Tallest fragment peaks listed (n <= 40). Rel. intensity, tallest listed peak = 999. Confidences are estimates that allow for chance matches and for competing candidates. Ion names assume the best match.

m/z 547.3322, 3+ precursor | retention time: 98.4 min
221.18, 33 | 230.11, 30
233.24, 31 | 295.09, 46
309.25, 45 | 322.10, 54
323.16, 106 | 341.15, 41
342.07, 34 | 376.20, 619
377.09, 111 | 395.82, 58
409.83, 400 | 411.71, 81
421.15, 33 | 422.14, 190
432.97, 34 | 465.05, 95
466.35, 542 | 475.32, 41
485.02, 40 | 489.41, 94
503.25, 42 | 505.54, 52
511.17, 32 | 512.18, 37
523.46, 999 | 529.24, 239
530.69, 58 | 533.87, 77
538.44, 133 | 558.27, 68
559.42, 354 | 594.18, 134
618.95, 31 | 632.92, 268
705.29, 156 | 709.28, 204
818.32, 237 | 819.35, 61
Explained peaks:
- y1+, 376.20
- y3+, 594.18
- y4+, 709.28
- y5++, 411.71
- b3+, 558.27
- b4+, 705.29
- b5+, 818.32
- b5++, 409.83
- b6++, 466.35
- b8++, 559.42
- b9++, 632.92
- b7++ or y2+, 523.46
- y1+ 13C, 377.09
- b5+ 13C, 819.35
Peptide: [TMT6plex]-SLQFIIDAFK[TMT6plex] (confidence 99%)
Theoretical neutral mass: 1638.9751 Da
Share of listed intensity explained: 71%
Cleavages seen: 7 of 9
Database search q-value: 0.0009
Measured neutral mass: 1638.975 Da
Residues the ladder does not order: S1-Q3

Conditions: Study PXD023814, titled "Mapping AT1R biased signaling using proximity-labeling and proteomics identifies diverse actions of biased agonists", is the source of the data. Organism: Homo sapiens. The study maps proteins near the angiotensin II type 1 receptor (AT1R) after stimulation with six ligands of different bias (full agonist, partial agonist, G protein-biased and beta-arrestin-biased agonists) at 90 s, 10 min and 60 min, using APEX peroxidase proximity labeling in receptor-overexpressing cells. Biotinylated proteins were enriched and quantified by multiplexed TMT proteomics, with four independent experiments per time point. The sample: material: cells (streptavidin-enriched proximity-labeled proteins); genotype: doxycycline-inducible AT1R-APEX overexpression; extract: biotin-streptavidin enrichment; method: TMT multiplexed labeling, Orbitrap. The protease used was trypsin. Ions fragmented via CID. Fragments were measured at unit resolution, so match them within 0.5 m/z.